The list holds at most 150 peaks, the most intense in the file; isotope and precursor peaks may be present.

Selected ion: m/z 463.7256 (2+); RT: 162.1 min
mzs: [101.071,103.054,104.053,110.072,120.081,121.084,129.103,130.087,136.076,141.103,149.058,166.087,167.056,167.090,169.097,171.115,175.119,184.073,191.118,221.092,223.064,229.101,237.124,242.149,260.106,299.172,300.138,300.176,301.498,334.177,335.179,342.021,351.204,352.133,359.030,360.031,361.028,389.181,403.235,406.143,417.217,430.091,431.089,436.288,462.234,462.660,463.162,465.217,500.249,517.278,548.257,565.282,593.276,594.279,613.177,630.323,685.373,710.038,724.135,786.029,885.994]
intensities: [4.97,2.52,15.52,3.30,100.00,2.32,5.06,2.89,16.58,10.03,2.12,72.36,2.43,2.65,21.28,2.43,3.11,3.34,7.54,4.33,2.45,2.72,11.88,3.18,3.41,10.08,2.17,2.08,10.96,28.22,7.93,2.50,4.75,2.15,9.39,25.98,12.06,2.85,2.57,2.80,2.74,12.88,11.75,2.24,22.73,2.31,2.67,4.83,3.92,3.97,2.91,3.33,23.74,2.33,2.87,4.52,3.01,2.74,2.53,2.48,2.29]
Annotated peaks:
166.087  y1 +F
237.124  y2 +A
221.092  b2 +YG
334.177  b3 +I
593.276  b5 +QM
565.282  a5
141.103  internal-PA-CO
169.097  internal-PA
171.115  internal-GI
229.101  internal-MP
242.149  internal-IQ
260.106  internal-QM
299.172  internal-GIQ
300.138  internal-MPA
101.071  Q immonium
104.053  M immonium
120.081  F immonium
136.076  Y immonium
121.084  F immonium 13C
167.090  y1 13C
300.176  internal-GIQ 13C
335.179  b3 13C
594.279  b5 13C
Assignment: YGIQMPAF (prob. 0.95)
Calculated monoisotopic mass: 925.4368 Da
Matched intensity: 63%
Cleavages seen: 5 of 7
Measured neutral mass: 925.437 Da

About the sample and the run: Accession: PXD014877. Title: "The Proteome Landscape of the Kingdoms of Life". Recorded for this sample: organism: Gallus gallus; fraction: high-pH fraction 7. The digest was prepared with trypsin. Instrument: Q Exactive, HCD.